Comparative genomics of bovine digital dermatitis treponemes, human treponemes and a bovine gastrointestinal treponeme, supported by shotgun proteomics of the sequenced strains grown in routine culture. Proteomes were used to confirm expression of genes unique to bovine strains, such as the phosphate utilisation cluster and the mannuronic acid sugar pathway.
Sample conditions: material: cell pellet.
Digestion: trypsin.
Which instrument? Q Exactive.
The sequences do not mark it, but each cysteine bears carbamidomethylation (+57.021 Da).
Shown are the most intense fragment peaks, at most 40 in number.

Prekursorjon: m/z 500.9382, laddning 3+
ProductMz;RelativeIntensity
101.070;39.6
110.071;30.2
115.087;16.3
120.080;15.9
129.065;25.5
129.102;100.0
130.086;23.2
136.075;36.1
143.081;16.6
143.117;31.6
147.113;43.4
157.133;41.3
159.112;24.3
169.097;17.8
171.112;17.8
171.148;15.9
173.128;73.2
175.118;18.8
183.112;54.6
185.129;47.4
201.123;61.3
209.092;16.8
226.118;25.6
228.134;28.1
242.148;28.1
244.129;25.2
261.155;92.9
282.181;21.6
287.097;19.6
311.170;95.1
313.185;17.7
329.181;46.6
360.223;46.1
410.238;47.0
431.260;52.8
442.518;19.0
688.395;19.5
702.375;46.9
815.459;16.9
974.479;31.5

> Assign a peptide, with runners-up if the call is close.
GAVTVVGGGDSVAAVNK, probability 0.99

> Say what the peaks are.
- a2, 101.070
- internal AA-CO, 115.087
- b2, 129.065
- y1-H2O, 129.102
- y1-NH3, 130.086
- internal AA, 143.081
- internal AV-CO, 143.117
- y1, 147.113
- internal AV, 171.112
- internal VT-CO, 173.128
- internal VT-H2O, 183.112
- internal VT, 201.123
- b3, 228.134
- internal VAA, 242.148
- y2-NH3, 244.129
- y2, 261.155
- internal GGGD, 287.097
- b4-H2O, 311.170
- internal VVGG, 313.185
- b4, 329.181
- y3, 360.223
- b5-H2O, 410.238
- y4, 431.260
- y7, 688.395
- y11, 974.479

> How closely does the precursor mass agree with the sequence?
The m/z calculates to 500.9387, so the error is -1.1 ppm.